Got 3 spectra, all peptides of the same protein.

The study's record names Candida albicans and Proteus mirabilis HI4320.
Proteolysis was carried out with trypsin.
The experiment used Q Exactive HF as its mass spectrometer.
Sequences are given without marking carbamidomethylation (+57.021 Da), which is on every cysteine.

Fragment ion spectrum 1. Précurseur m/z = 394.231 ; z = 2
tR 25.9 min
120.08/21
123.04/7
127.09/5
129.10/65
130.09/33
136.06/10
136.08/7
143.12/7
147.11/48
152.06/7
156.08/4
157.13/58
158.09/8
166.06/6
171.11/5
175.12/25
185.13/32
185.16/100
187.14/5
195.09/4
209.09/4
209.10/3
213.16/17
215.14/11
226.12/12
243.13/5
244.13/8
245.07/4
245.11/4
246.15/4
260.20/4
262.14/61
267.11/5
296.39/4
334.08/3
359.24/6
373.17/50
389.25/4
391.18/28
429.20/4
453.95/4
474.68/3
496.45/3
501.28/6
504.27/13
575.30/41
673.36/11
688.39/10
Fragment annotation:
- a2, 185.16
- y1-H2O, 129.10
- y2, 262.14
- int IA-CO, 157.13
- y3-H2O, 373.17
- y1, 147.11
- y5, 575.30
- y1-NH3, 130.09
- int IA, 185.13
- y3, 391.18
- b2, 213.16
- y4, 504.27
- int IE-CO, 215.14
- y6, 688.39
- y2-H2O, 244.13
- int IE, 243.13
- y2-NH3, 245.11
- int AIED, 429.20
- int ED, 245.07
Best hit: VIAIEDK 99%

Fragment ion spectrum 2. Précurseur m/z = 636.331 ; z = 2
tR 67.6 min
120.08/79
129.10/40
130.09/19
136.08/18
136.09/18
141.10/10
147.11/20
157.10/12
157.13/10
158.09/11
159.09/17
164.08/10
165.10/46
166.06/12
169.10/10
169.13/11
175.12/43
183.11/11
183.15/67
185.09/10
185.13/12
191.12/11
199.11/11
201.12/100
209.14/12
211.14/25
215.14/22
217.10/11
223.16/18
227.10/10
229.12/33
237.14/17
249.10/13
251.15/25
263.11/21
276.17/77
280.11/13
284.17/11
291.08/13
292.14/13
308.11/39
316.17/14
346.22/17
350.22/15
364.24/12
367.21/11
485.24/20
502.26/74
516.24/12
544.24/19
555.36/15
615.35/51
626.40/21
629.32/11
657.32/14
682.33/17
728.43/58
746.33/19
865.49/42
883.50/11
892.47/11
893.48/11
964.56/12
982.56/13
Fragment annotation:
- imm(F), 120.08
- y2, 276.17
- y4, 502.26
- y6, 728.43
- y5, 615.35
- y1, 175.12
- y7, 865.49
- b2, 308.11
- y4-NH3, 485.24
- b4, 544.24
- int VHL, 350.22
- b5, 657.32
- a2, 280.11
- y8, 964.56
- int HLI, 364.24
- a4, 516.24
- y1-NH3, 158.09
- a5, 629.32
Best hit: FCVHLIPETR 99%

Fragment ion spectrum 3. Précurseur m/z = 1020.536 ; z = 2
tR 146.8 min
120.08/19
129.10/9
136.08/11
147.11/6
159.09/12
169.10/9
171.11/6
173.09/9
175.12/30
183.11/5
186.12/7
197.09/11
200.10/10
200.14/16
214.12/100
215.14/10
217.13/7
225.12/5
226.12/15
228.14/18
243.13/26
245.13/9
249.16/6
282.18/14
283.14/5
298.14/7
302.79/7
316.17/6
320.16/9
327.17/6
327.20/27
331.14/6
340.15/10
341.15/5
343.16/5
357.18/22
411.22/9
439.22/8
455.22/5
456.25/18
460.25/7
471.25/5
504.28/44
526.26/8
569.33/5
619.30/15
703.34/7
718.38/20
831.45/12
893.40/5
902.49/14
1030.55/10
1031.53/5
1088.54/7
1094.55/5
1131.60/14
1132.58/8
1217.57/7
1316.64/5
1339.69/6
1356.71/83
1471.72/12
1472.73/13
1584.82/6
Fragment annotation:
- b2, 214.12
- y12, 1356.71
- y4, 504.28
- y1, 175.12
- b3, 327.20
- int IE, 243.13
- int NIE, 357.18
- y6, 718.38
- b4, 456.25
- int NI, 228.14
- int NI-CO, 200.14
- int PQ, 226.12
- y5, 619.30
- y8, 902.49
- y10, 1131.60
- y13 M+1, 1472.73
- y7, 831.45
- y13, 1471.72
- b2-NH3, 197.09
- int QA, 200.10
- y9, 1030.55
- int IE-CO, 215.14
- int PQTQA, 526.26
- b4-NH3, 439.22
- a2, 186.12
- y14, 1584.82
- int PQT, 327.17
- y12-NH3, 1339.69
- int IE-H2O, 225.12
- int PQTQ, 455.22
- int DPQ, 341.15
- b5, 569.33
Best hit: VNIELDPQTQAIVDTVER 99%

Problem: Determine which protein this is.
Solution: Riboflavin synthase (ribE, B4EWN3, Proteus mirabilis).

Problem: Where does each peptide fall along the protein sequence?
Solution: VIAIEDK (12-18), FCVHLIPETR (157-166), VNIELDPQTQAIVDTVER (180-197).

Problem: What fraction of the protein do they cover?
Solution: In residues: 35 of 218, or 16%.